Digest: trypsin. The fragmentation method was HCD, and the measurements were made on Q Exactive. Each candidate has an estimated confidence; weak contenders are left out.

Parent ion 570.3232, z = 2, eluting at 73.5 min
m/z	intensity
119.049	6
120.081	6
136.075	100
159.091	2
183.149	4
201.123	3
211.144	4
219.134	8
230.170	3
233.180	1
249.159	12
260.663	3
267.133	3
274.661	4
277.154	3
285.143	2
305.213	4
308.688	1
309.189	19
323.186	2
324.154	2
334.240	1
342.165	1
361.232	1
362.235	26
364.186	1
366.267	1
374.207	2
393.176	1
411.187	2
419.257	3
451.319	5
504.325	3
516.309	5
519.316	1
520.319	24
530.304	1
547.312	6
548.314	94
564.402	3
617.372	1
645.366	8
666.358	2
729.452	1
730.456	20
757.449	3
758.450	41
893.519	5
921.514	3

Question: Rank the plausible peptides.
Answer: [TMTpro]-GWPLYLS
Assignment confidence: highly likely, 95%
Not ruled out: none in contention

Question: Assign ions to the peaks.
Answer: imm Y = 136.075, imm W = 159.091, int. PL-CO = 183.149, y2-H2O = 201.123, int. PL = 211.144, y2 = 219.134, int. LY-CO = 249.159, int. LY = 277.154, tag ion = 305.213, a1 = 334.240, b1 = 362.235, y3-H2O = 364.186, int. PLY = 374.207, a2 = 520.319, b2-H2O = 530.304, b2 = 548.314, a3 = 617.372, b3 = 645.366, a4 = 730.456, b4 = 758.450, a5 = 893.519, b5 = 921.514

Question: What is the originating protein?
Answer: Isocitrate dehydrogenase [NADP] cytoplasmic (IDH1, O75874), residues 204 to 210.

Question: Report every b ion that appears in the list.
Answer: b1, b2, b3, b4 and b5.

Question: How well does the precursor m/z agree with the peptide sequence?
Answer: We calculate m/z 570.3246, so the error is -2.5 ppm.